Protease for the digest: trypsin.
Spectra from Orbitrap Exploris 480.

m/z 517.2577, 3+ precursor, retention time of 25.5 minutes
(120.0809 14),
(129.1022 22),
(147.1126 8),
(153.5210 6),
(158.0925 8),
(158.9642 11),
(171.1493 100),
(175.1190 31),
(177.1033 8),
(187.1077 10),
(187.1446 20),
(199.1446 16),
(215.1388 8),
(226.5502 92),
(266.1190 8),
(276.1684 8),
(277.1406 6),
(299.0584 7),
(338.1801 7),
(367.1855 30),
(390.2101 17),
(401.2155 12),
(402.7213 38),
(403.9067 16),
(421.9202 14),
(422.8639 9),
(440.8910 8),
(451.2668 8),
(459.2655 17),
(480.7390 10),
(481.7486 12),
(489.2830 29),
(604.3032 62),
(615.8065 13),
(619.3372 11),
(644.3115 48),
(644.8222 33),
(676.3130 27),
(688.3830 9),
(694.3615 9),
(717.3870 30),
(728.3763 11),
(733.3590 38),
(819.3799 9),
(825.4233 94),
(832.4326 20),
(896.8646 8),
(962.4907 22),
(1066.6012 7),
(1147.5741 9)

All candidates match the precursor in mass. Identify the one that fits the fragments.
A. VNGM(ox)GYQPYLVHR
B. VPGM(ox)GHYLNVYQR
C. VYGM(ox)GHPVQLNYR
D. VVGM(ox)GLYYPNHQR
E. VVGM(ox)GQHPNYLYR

Choice E (VVGM(ox)GQHPNYLYR). b and y ions that find a matching peak: 1 for A, 1 for B, 4 for C, 4 for D and 10 for E.

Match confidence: 0.99
Ion assignments:
175.1190 → y1
338.1801 → y2
451.2668 → y3
728.3763 → y5
825.4233 → y6
962.4907 → y7
481.7486 → y7^2
1147.5741 → y9
676.3130 → y11^2
199.1446 → b2
158.0925 → y1-17
644.3115 → y11-64^2
171.1493 → a2